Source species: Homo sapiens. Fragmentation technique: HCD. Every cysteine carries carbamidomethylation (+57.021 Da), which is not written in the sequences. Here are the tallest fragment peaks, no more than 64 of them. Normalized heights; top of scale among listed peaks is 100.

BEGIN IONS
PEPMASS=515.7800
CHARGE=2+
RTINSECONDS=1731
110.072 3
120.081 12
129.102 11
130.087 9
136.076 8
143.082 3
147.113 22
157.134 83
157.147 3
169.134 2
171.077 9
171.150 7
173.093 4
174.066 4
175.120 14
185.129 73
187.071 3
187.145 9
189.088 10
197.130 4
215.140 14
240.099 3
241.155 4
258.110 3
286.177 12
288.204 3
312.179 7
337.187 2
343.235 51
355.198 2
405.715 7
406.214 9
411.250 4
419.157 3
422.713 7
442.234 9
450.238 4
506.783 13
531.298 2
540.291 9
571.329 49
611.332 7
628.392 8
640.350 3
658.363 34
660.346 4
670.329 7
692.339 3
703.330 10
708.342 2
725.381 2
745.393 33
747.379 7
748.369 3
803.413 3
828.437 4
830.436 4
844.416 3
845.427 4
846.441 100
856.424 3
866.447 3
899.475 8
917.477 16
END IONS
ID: LATSSPMPVK
Reliability: 90%
Mods: none
Theoretical neutral mass: 1029.5529 Da
Error: -7.2 ppm
Matched intensity: 74%
Order not shown by the fragments: P6-M7, P8-V9
Fragment ions:
  129.102 y1-H2O
  130.087 y1-NH3
  147.113 y1
  157.134 a2
  169.134 PV-CO internal
  171.077 TS-H2O internal
  173.093 AT internal
  185.129 b2
  189.088 TS internal
  197.130 PV internal
  286.177 b3
  343.235 y3
  355.198 b4-H2O
  442.234 b5-H2O
  450.238 y9-H2O(2+)
  506.783 prec-H2O(2+)
  571.329 y5
  640.350 y6-H2O
  658.363 y6
  670.329 b7-H2O
  745.393 y7
  828.437 y8-H2O
  846.441 y8
  866.447 b9-H2O
  899.475 y9-H2O
  917.477 y9